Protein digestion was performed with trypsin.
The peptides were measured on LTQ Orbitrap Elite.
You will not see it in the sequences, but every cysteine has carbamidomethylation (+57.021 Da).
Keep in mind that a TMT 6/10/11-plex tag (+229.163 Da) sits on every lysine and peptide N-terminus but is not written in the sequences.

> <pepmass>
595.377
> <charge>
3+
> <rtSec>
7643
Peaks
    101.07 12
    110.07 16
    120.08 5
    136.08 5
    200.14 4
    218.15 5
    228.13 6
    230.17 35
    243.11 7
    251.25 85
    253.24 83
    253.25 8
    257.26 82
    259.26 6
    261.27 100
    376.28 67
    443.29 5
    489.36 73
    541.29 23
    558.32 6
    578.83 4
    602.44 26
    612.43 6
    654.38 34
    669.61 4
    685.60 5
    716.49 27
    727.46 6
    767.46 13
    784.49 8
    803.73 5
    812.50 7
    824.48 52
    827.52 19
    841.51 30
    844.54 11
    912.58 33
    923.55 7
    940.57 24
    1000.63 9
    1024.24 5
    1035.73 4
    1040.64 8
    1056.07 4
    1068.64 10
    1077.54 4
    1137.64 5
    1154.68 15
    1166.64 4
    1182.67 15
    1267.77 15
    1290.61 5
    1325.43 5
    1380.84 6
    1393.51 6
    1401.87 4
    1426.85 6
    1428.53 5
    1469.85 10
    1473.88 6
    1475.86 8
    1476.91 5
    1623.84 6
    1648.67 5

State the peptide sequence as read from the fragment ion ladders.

Precursor (3+) at m/z 595.377: neutral mass 1783.109 Da.

From a start of water plus a proton (19.018), the y ions read from the C-terminal end:
y1 376.28: +357.26 = K(+229.16)
y2 489.36: +113.08 = L/I
y3 602.44: +113.08 = L/I
y4 716.49: +114.05 = N
y5 844.54: +128.05 = Q
y 1000.63: +156.09 = tentatively R, or G + V, order unknown
MH+ - last y ion: 783.49 = residues left unassigned

Starting from a proton (1.007), the b series reads from the N-terminus:
b2 443.29: +442.28 = tentatively G + R, or N + V, after taking off the terminal +229.16, order unknown
b3 558.32: +115.03 = D
b5 784.49: +226.17 = perhaps L/I + L/I
b6 841.51: +57.02 = G
b7 940.57: +99.06 = V
b8 1068.64: +128.07 = Q
b9 1182.67: +114.03 = N
Taking water and the last b ion from MH+ leaves 583.44 = residues left unassigned

These singly charged ions give only part of the sequence: [442.28 Da]D[226.17 Da]GVQNLLK. Read L as L or I.

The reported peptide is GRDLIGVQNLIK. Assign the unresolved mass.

Gap 442.28 -> [TMT6plex]-GR (442.286)
Gap 226.17 -> LI (226.168)
Whole peptide: calculated 1783.109 Da, measured 1783.109.

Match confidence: 99%
Matched peaks: 489.36 y2 | 376.28 y1 | 824.48 b6-NH3 | 230.17 whole tag | 654.38 b4-NH3 | 912.58 a7 | 841.51 b6 | 716.49 y4 | 602.44 y3 | 940.57 b7 | 541.29 b3-NH3 | 827.52 y5-NH3 | 1182.67 b9 | 767.46 b5-NH3 | 101.07 imm(Q) | 844.54 y5 | 1068.64 b8 | 1000.63 y7 | 1040.64 a8 | 784.49 b5 | 923.55 b7-NH3 | 243.11 internal QN | 228.13 internal VQ | 558.32 b3 | 443.29 b2 | 200.14 internal VQ-CO